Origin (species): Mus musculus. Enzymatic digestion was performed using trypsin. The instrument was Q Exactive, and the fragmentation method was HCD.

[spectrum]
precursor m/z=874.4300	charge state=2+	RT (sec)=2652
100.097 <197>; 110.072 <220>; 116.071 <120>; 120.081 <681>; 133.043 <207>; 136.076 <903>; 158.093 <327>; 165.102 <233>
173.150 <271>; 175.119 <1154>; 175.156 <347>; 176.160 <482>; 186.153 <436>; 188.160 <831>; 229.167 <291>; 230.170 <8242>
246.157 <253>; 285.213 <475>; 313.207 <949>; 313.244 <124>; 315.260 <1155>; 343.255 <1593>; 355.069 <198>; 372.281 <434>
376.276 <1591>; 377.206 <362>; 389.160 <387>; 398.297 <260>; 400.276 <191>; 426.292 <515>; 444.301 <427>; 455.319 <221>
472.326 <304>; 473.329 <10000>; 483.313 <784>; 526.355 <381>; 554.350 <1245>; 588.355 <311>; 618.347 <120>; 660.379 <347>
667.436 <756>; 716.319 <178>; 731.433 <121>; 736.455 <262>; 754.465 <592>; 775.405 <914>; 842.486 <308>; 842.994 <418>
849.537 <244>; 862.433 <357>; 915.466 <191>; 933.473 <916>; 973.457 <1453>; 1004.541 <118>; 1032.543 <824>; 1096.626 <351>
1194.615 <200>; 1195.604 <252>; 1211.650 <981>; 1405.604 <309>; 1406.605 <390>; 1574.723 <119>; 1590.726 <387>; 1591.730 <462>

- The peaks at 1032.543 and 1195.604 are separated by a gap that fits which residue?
  The residue mass of tyrosine (Y) is 163.063, which matches the gap of 163.061.

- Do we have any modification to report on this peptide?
  Reportable modification: yes; a TMT 6/10/11-plex tag on the N-terminus and carbamidomethylation on C11.

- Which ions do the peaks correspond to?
  175.119 -> y1; 246.157 -> y2; 716.319 -> y5; 973.457 -> y8; 1405.604 -> y12; 343.255 -> b1; 444.301 -> b2; 660.379 -> b4; 775.405 -> b5; 862.433 -> b6; 933.473 -> b7; 1032.543 -> b8; 1195.604 -> b9; 158.093 -> y1-NH3; 389.160 -> y3-NH3; 426.292 -> b2-H2O; 915.466 -> b7-H2O; 315.260 -> a1; 1004.541 -> a8; 120.081 -> imm. F; 133.043 -> imm. C(cam); 136.076 -> imm. Y; 230.170 -> tag ion; 1406.605 -> y12 isotope

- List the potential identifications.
  [+229.1629]-LTSEDSAVYFC[+57.0215]AR
How sure: 99%

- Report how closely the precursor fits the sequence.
  The mass error is +0.3 ppm, as the calculated m/z is 874.4298.